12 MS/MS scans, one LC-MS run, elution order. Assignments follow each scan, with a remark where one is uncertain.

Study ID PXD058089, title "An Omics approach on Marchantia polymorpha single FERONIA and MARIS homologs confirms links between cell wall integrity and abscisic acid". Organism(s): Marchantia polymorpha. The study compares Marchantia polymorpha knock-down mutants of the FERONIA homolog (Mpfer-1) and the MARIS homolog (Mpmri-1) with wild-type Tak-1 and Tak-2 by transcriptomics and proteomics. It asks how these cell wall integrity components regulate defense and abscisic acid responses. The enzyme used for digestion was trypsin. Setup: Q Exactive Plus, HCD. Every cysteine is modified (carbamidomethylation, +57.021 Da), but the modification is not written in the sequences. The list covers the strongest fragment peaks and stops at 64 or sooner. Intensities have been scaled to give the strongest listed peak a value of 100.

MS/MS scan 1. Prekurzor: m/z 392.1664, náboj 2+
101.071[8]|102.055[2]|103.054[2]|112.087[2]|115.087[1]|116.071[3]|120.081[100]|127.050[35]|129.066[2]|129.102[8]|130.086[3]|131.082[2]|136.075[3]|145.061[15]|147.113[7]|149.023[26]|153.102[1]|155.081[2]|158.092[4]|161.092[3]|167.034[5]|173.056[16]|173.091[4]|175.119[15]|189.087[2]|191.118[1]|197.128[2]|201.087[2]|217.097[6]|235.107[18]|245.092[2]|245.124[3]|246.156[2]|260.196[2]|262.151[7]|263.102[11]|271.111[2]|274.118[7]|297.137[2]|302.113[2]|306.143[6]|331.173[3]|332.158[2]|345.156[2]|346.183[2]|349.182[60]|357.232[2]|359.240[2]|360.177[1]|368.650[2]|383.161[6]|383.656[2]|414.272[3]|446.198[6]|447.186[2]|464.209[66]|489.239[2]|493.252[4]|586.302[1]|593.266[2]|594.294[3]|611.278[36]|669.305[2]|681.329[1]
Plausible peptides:
#1 GDFDSSR (0.95)
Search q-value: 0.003
Measured neutral mass: 782.318 Da
What each peak is:
112.087	imm R-NH3
120.081	imm F
145.061	a2
158.092	y1-NH3
173.056	b2
175.119	y1
235.107	internal DF-CO
245.124	y2-NH3
262.151	y2
263.102	internal DF
297.137	y5-H2O++
302.113	b3-H2O
306.143	y5++
331.173	y3-H2O
332.158	y3-NH3
349.182	y3
383.161	parent-H2O++
383.656	parent-NH3++
446.198	y4-H2O
447.186	y4-NH3
464.209	y4
593.266	y5-H2O
611.278	y5

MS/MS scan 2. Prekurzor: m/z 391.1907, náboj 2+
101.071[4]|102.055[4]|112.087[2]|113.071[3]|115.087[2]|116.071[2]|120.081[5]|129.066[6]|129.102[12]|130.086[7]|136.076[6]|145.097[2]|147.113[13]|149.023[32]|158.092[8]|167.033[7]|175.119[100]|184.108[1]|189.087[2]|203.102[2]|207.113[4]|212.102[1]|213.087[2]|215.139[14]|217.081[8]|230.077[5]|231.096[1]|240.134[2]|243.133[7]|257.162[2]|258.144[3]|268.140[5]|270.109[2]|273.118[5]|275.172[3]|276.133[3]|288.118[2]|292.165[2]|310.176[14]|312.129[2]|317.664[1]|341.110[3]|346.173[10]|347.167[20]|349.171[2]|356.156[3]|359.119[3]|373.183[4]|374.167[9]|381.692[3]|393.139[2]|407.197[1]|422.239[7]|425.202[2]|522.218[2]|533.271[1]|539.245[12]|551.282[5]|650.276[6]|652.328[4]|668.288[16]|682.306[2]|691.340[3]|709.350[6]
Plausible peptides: no reliable match
Measured neutral mass: 780.367 Da

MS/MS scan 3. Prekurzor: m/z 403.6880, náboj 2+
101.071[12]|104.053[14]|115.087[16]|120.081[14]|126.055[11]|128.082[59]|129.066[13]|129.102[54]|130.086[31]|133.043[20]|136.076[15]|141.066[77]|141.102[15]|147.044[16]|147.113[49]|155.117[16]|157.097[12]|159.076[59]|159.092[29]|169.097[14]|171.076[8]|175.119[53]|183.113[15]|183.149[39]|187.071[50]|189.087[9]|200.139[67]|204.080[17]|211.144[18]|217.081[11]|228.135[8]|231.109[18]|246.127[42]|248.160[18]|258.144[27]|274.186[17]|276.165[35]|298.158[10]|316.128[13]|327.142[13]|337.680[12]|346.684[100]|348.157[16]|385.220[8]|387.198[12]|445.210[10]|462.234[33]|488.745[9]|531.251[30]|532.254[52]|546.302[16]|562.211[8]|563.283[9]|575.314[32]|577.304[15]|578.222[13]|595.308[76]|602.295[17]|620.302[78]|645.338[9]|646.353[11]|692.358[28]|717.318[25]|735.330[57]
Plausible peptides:
#1 ADGTWEK (0.90)
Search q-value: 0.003
Measured neutral mass: 805.361 Da
What each peak is:
129.102	y1-H2O
130.086	y1-NH3
147.113	y1
159.076	a2
159.092	imm W
187.071	b2
258.144	y2-H2O
445.210	y3-NH3
462.234	y3
563.283	y4
602.295	y5-H2O
620.302	y5
717.318	y6-H2O
735.330	y6

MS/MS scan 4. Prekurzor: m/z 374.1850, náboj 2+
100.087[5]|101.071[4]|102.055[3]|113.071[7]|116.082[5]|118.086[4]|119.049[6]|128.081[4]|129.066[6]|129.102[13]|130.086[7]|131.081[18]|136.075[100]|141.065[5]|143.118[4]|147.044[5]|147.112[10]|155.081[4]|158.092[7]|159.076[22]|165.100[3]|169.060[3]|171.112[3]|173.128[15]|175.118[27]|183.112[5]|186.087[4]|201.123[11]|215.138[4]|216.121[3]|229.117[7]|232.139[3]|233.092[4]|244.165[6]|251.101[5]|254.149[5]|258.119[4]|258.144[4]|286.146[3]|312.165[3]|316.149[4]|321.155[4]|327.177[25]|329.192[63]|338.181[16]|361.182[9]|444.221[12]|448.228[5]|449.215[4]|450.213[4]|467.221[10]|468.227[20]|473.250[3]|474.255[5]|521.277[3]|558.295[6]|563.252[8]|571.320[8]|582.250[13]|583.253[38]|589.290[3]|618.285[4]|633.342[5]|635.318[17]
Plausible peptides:
#1 SALDEGR (0.45)
Measured neutral mass: 746.355 Da
What each peak is:
102.055	imm E
131.081	a2
141.065	b2-H2O
158.092	y1-NH3
159.076	b2
175.118	y1
232.139	y2
244.165	a3
254.149	b3-H2O
286.146	y5-H2O++
361.182	y3
589.290	y5

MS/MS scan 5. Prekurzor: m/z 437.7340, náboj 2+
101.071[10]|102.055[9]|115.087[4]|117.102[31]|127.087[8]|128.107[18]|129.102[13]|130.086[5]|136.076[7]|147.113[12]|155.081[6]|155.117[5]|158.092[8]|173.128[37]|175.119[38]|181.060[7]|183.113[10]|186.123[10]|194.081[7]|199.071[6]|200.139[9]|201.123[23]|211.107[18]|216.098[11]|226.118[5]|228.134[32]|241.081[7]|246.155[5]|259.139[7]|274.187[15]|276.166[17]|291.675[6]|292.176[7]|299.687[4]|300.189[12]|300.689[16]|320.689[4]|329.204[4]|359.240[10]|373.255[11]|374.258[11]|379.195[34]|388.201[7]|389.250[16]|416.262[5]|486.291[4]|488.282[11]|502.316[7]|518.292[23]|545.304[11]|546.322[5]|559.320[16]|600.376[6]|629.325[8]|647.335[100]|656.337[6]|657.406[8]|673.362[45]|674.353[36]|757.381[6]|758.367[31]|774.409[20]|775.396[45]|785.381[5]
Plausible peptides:
#1 VQEEITR (0.99)
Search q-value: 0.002
Measured neutral mass: 873.453 Da
What each peak is:
101.071	imm Q
102.055	imm E
158.092	y1-NH3
175.119	y1
200.139	a2
211.107	b2-NH3
228.134	b2
259.139	y2-NH3
276.166	y2
379.195	y6-H2O++
388.201	y6++
389.250	y3
518.292	y4
629.325	y5-H2O
647.335	y5
757.381	y6-H2O
758.367	y6-NH3
775.396	y6

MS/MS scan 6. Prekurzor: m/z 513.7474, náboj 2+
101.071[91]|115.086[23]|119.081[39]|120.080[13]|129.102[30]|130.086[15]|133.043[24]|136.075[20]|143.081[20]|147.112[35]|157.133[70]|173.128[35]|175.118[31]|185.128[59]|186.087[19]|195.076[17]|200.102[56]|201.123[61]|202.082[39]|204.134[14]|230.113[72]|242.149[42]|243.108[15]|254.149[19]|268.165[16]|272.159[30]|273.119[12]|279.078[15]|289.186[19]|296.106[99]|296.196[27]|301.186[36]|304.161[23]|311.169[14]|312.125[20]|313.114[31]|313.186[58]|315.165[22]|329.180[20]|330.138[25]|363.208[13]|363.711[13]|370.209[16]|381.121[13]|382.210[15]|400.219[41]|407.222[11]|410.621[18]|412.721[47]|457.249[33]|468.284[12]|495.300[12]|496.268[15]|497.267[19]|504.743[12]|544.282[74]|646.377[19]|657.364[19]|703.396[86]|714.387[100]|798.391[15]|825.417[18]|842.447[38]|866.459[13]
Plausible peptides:
#1 CYGPTSTLK (0.65)
Measured neutral mass: 1025.480 Da
What each peak is:
129.102	y1-H2O
130.086	y1-NH3
133.043	a1
136.075	imm Y
147.112	y1
296.106	a2
381.121	b3
504.743	parent-H2O++
646.377	y6
703.396	y7
866.459	y8

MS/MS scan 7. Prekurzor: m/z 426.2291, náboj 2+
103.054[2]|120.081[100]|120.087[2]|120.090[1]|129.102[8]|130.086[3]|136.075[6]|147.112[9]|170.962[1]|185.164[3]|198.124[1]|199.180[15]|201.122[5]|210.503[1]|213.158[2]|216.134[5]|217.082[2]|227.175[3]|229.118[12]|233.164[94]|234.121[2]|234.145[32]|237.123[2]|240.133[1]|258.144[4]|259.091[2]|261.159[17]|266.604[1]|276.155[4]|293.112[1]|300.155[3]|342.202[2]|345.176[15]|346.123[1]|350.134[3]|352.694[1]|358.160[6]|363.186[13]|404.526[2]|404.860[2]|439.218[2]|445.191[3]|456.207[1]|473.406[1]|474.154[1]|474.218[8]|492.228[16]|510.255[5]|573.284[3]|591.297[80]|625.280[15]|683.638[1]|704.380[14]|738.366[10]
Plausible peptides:
#1 FIVEESK (0.95)
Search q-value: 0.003
Measured neutral mass: 850.444 Da
What each peak is:
120.081	imm F
129.102	y1-H2O
130.086	y1-NH3
147.112	y1
185.164	internal IV-CO
201.122	internal VE-CO
213.158	internal IV
216.134	y2-H2O
217.082	internal ES
229.118	internal VE
233.164	a2
234.145	y2
259.091	internal EE
261.159	b2
342.202	internal IVE
345.176	y3-H2O
346.123	internal EES
352.694	y6++
358.160	internal VEE
363.186	y3
445.191	internal VEES
474.218	y4-H2O
492.228	y4
573.284	y5-H2O
591.297	y5
704.380	y6

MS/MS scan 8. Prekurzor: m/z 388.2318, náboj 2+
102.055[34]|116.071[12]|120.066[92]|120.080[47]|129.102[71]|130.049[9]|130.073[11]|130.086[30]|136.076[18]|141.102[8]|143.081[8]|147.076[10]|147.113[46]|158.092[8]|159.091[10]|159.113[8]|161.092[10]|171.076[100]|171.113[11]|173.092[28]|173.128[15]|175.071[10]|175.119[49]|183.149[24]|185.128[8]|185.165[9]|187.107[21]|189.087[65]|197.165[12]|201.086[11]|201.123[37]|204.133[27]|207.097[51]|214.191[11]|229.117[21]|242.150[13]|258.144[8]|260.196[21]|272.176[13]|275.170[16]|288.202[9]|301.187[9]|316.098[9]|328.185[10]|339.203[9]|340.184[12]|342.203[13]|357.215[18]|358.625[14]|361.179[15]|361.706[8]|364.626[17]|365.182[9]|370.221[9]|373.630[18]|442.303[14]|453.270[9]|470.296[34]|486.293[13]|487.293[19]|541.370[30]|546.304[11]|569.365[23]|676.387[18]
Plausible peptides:
#1 KIDLVST (0.50)
Measured neutral mass: 774.449 Da
What each peak is:
102.055	y1-H2O
120.066	y1
189.087	y2-H2O
207.097	y2
214.191	a2
328.185	internal DLV
339.203	b3-H2O
340.184	b3-NH3
342.203	internal IDL
357.215	b3
442.303	a4
453.270	b4-NH3
470.296	b4
541.370	a5
569.365	b5

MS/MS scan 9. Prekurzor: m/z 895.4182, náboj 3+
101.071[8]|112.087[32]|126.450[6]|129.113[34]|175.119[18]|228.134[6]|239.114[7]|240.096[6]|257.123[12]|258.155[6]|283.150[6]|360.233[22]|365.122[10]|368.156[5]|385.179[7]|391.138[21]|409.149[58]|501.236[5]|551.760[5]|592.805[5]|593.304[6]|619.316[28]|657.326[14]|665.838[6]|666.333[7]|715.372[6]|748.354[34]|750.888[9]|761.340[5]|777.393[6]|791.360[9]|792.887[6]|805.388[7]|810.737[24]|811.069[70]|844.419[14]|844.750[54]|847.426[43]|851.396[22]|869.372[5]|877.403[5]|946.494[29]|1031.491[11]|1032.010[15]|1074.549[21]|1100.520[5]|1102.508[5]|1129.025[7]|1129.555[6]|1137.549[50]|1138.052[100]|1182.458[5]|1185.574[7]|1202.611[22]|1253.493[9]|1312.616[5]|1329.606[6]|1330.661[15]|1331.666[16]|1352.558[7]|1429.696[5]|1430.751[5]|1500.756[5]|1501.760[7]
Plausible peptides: not identified
Measured neutral mass: 2683.233 Da

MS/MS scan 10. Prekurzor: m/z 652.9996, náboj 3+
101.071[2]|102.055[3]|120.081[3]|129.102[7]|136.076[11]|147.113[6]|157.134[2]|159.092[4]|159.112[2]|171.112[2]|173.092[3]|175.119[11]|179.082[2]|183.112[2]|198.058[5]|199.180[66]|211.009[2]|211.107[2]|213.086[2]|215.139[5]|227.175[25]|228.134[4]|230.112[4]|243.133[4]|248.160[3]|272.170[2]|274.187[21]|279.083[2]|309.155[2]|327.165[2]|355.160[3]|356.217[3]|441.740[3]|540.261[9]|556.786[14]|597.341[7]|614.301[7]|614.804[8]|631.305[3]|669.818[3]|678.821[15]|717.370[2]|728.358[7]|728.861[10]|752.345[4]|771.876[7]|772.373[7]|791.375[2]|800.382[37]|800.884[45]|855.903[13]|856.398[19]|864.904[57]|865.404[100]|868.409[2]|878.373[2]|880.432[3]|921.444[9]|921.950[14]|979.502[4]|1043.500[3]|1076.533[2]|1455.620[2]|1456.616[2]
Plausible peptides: unassigned
Measured neutral mass: 1955.977 Da

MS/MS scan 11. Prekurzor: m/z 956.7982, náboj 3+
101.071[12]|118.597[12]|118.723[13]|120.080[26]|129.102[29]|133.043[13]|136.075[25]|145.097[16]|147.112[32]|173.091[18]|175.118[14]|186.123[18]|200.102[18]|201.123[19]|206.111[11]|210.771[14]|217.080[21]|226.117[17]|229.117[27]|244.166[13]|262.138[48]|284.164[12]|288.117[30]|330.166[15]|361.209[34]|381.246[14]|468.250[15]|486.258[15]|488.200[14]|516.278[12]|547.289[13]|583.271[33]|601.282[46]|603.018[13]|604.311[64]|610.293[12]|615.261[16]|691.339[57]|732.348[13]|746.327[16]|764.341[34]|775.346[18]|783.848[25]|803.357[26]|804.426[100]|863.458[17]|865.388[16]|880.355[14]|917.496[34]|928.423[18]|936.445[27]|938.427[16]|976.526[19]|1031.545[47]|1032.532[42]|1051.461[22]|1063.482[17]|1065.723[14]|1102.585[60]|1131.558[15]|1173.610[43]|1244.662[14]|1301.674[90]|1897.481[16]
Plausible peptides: no peptide assigned
Measured neutral mass: 2867.373 Da

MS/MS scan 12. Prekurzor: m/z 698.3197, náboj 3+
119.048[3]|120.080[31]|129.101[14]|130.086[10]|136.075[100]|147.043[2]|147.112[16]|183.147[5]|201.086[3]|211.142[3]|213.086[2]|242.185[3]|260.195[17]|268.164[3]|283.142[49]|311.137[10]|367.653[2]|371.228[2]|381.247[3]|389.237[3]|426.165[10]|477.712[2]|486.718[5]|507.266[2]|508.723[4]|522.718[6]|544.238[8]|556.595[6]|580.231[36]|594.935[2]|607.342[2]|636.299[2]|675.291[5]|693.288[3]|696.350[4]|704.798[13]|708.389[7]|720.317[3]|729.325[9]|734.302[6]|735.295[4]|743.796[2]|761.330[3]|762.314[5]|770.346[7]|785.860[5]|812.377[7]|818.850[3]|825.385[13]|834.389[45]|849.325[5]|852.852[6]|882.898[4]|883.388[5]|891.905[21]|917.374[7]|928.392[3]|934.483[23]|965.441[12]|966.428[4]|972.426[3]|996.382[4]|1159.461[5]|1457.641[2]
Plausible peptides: no confident match
Measured neutral mass: 2091.937 Da